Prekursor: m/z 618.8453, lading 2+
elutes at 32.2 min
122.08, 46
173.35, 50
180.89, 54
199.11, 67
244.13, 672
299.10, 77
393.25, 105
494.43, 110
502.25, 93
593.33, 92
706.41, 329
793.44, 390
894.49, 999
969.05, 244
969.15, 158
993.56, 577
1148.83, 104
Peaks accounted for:
- y8, 894.49
- b3, 244.13
- y9, 993.56
- y7, 793.44
- y6, 706.41
- y3, 393.25
- y5, 593.33
Call: SGVVTSLAEVFK
P(correct): 0.99
Modified residues: none
Elemental formula: C56H93N13O18
Theoretical neutral mass: 1235.6762 Da
Bonds covered: 6 of 11
Source protein: Small ribosomal subunit protein uS5 (SS50377_16157, V6LHQ5)
Residues: 36-47
Precursor neutral mass: 1235.676 Da
Residues whose order the peaks leave open: S1-V3, A8-E9, V10-K12

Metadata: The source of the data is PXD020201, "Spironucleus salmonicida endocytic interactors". Species: Spironucleus salmonicida. The study looks at the endocytic system of Giardia lamblia and related metamonads, including clathrin heavy chain (CHC) and light chain across lineages. For Spironucleus salmonicida, HA-tagged CHC interactors were identified by native (non-cross-linked) co-immunoprecipitation, with co-IPs from non-transgenic wild-type parasites as controls. Recorded for this sample: extract: native anti-HA co-immunoprecipitation eluate. The proteins had been digested by trypsin. Spectra from Orbitrap Fusion Lumos.